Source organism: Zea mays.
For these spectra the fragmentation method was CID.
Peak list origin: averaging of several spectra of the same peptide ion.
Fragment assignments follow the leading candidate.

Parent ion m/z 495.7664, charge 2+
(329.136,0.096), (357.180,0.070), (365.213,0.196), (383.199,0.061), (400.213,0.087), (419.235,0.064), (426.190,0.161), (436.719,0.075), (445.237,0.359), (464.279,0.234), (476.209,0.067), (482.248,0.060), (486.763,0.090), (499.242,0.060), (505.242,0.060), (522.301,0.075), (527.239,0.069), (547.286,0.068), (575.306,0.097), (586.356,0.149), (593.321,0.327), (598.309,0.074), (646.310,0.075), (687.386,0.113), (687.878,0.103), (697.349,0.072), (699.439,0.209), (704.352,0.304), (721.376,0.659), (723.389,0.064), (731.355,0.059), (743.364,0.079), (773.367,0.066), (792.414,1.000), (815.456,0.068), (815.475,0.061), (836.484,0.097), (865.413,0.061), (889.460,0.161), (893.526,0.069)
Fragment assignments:
329.136 → int. AQE
365.213 → y3
426.190 → int. PAQE
436.719 → y8-NH3(2+)
445.237 → y8(2+)
464.279 → y4
499.242 → a5
527.239 → b5
575.306 → y5-H2O
593.321 → y5
704.352 → y6-NH3
721.376 → y6
773.367 → b7
792.414 → y7
889.460 → y8
Sequences that fit:
  TPAQEVFAK: very strong
Modified residues: none | Calculated monoisotopic mass: 989.5182 Da | Share of listed intensity explained: 65% | Bond coverage: 7 of 8